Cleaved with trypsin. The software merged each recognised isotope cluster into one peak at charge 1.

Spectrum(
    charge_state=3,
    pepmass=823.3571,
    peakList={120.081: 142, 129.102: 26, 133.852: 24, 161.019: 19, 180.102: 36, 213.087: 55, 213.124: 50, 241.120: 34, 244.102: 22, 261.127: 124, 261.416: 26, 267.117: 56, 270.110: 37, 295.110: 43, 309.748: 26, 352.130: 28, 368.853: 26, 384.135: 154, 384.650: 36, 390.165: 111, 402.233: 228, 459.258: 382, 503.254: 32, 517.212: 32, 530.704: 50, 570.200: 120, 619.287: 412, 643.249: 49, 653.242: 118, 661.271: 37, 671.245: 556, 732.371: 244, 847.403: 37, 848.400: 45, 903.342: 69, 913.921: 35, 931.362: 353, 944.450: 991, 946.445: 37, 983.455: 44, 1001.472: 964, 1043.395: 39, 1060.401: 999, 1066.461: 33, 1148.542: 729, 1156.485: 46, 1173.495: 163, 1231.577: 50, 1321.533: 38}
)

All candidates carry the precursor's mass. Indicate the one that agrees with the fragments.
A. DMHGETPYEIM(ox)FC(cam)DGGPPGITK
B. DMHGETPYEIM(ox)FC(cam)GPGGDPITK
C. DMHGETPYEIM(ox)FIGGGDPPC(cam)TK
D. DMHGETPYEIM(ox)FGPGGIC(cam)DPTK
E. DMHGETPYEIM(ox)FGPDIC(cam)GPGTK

E; DMHGETPYEIM(ox)FGPDIC(cam)GPGTK.

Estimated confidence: firm, 99%
Ion assignments:
  120.081 Imm-F
  129.102 y1-H2O
  213.087 int(PD)
  261.127 int(IM(ox))
  267.117 int(M(ox)F-CO)
  270.110 int(GPD)
  295.110 int(M(ox)F)
  352.130 int(M(ox)FG)
  384.135 b3
  384.650 b7 2+
  390.165 int(PYE)
  402.233 y4
  459.258 y5
  530.704 b9 2+
  570.200 b5
  619.287 y6
  643.249 a6
  653.242 b6-H2O
  671.245 b6
  732.371 y7
  847.403 y8
  931.362 b8
  944.450 y9
  983.455 y10-H2O
  1001.472 y10
  1060.401 b9
  1148.542 y11
  1173.495 b10
  1231.577 y12-CH4SO